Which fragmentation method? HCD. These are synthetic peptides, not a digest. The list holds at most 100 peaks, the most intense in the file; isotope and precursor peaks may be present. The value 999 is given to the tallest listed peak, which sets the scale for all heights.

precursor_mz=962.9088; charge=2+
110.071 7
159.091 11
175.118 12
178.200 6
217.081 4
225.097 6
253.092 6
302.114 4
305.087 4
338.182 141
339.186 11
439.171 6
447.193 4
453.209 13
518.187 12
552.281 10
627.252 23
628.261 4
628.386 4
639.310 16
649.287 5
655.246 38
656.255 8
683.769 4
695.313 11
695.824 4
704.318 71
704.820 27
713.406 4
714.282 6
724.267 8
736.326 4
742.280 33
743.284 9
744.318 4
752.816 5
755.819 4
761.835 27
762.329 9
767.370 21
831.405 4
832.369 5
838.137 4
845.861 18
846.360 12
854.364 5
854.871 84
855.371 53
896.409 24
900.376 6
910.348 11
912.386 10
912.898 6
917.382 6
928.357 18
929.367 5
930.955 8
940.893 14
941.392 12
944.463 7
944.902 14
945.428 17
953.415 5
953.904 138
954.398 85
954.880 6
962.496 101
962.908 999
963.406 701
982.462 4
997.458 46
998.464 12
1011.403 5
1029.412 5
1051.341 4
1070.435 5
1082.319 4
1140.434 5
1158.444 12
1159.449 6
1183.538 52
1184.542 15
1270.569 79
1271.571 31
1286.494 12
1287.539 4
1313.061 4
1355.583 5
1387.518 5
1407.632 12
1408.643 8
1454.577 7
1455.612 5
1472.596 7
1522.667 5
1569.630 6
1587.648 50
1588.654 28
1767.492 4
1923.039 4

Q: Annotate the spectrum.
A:
imm. H 110.071
imm. W 159.091
y1 175.118
b2 217.081
int. HS 225.097
int. DH 253.092
int. DW 302.114
y2 338.182
y2 13C 339.186
int. WDH 439.171
y3 453.209
b4 518.187
y4 552.281
a5 627.252
a5 13C 628.261
y5 639.310
b5 655.246
b5 13C 656.255
y11-H2O²⁺ 695.313
y11²⁺ 704.318
y11²⁺ 13C 704.820
a6 714.282
b6-H2O 724.267
b6 742.280
b6 13C 743.284
y12-H2O²⁺ 752.816
y12²⁺ 761.835
y6 767.370
y13-H2O²⁺ 845.861
y13-H2O²⁺ 13C 846.360
y13²⁺ 854.871
y13²⁺ 13C 855.371
y7 896.409
b7-H2O 910.348
y14²⁺ 912.386
b7 928.357
b7 13C 929.367
prec-H2O²⁺ 953.904
prec-H2O²⁺ 13C 954.398
prec²⁺ 962.908
prec²⁺ 13C 963.406
y8 997.458
y8 13C 998.464
b8-H2O 1011.403
b8 1029.412
b9-H2O 1140.434
b9 1158.444
b9 13C 1159.449
y9 1183.538
y9 13C 1184.542
y10 1270.569
y10 13C 1271.571
b10 1286.494
y11 1407.632
y11 13C 1408.643
b12 1472.596
y12 1522.667
b13-H2O 1569.630
b13 1587.648
b13 13C 1588.654

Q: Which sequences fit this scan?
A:
1. TDWDHSWTEQSVDYR - 0.99

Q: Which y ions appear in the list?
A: y1, y2, y3, y4, y5, y6, y7, y8, y9, y10, y11, y12, y13 and y14.

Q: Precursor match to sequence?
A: The computed m/z is 962.9085; the error is therefore +0.4 ppm.

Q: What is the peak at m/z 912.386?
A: The signal at m/z 912.386 corresponds to y14²⁺, namely the last 14 residues (DWDHSWTEQSVDYR), charge 2+.

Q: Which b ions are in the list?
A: b2, b4, b5, b6, b7, b8, b9, b10, b12 and b13.